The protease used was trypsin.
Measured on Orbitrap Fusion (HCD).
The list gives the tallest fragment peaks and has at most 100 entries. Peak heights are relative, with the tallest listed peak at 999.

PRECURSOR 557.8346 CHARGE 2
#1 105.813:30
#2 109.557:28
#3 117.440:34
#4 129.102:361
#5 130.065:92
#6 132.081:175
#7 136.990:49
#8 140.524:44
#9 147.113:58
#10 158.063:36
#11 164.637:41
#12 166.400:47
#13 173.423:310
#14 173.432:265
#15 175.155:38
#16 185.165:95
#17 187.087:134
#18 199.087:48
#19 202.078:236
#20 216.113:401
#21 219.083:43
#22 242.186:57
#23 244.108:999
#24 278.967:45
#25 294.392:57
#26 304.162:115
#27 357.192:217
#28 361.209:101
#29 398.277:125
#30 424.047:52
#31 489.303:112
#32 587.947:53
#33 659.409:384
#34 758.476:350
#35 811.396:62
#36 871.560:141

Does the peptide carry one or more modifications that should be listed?
No, nothing to report.

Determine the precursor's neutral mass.
Computed: 1113.655 Da. Method: (m/z − 1.00728) × 2.

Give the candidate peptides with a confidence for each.
GWLVGIKVDK
Confidence in the match: 0.99

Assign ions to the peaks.
m/z 129.102: y1-H2O+
m/z 147.113: y1+
m/z 216.113: a2+
m/z 242.186: IK internal
m/z 244.108: b2+
m/z 357.192: b3+
m/z 361.209: y3+
m/z 398.277: VGIK internal
m/z 489.303: y4+
m/z 659.409: y6+
m/z 758.476: y7+
m/z 871.560: y8+

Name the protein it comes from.
Fructose-bisphosphate aldolase (aldA, I0J1J3, Salmo salar), residues 102 to 111 (shared; other genes: 1).

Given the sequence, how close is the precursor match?
The expected m/z is 557.8346, making the error 0.0 ppm.

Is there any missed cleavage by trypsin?
No cut occurred after K7, so the count is 1.

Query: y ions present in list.
y1, y3, y4, y6, y7 and y8.